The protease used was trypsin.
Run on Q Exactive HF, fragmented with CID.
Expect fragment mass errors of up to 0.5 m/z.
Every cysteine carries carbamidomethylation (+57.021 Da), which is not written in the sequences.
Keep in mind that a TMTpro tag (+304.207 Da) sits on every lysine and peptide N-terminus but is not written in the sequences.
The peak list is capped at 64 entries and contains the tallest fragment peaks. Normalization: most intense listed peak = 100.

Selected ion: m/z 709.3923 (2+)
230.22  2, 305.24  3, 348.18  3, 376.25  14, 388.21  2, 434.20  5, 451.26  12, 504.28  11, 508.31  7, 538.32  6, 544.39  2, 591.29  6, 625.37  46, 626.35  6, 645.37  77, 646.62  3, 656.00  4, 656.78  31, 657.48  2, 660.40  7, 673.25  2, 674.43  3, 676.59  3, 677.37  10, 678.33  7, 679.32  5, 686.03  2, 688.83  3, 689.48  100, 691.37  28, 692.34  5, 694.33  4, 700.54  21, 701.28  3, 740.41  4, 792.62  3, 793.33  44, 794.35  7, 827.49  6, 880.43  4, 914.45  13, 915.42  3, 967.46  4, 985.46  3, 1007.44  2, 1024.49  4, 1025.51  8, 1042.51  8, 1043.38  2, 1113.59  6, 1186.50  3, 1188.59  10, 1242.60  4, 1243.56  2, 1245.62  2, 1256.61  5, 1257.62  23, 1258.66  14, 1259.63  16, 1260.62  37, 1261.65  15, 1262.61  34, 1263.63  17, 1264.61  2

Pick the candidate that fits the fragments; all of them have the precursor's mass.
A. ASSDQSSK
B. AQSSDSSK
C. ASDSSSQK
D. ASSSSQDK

Best fit: B

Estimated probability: 0.99
Ions assigned:
348.18  a(1)
376.25  b(1)
434.20  y(1)-NH3
451.26  y(1)
504.28  b(2)
538.32  y(2)
591.29  b(3)
625.37  y(3)
626.35  y(3) isotope
660.40  b(4)-H2O
678.33  b(4)
700.54  precursor-H2O++
740.41  y(4)
793.33  b(5)
794.35  b(5) isotope
827.49  y(5)
880.43  b(6)
914.45  y(6)
915.42  y(6) isotope
967.46  b(7)
1024.49  y(7)-H2O
1025.51  y(7)-NH3
1042.51  y(7)
1043.38  y(7) isotope